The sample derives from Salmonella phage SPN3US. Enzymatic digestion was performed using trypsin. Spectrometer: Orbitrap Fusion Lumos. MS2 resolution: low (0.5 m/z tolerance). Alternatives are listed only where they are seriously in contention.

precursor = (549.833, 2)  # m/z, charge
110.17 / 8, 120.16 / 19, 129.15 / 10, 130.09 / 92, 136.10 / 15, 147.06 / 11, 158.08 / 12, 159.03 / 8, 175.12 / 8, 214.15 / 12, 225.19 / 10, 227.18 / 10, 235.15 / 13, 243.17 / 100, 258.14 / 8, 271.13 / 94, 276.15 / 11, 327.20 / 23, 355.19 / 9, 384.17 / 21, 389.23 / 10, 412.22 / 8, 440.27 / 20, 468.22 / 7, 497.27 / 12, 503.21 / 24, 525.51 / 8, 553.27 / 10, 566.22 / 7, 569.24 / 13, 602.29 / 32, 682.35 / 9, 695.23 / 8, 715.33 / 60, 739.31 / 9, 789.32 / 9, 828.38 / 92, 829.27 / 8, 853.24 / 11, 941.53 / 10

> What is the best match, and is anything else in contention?
  (+26)-MLILVNIEK (confidence 90%)

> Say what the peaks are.
y1-H2O 129.15; a1 130.09; y1 147.06; b1 158.08; a2 243.17; y2-H2O 258.14; b2 271.13; y2 276.15; b3 384.17; y3 389.23; b4 497.27; y4 503.21; y5 602.29; a6 682.35; y6 715.33; y7 828.38; y7 M+1 829.27; y8 941.53